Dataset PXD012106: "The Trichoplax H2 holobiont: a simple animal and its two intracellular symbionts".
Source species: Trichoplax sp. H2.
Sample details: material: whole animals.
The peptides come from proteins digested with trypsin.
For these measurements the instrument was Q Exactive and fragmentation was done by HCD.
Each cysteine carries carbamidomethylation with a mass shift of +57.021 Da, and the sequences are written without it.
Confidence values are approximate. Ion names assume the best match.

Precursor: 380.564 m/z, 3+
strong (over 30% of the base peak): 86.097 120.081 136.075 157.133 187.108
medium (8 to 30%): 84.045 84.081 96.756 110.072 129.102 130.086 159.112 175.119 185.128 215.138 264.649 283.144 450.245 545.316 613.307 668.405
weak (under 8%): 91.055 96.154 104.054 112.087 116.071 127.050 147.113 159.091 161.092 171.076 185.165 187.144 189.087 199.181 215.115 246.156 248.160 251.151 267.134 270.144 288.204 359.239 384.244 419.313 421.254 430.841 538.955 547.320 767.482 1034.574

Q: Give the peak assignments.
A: y_1 +K at 147.113, y_2 +T at 248.160, y_6 at 668.405, y_7 +V at 767.482, y_7²⁺ at 384.244, b_2 +AL at 185.128, y_1-H2O at 129.102, y_1-NH3 at 130.086, y_2-NH3²⁺ at 116.071, a_2 at 157.133, internal GLHL at 421.254, Imm-K-NH3 at 84.081, Imm-L/I at 86.097, Imm-H at 110.072

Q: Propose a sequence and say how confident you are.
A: ALTSVGLHLTK
Est. probability: 99%
Other contenders: none

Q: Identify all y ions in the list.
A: y1, y2, y6 and y7.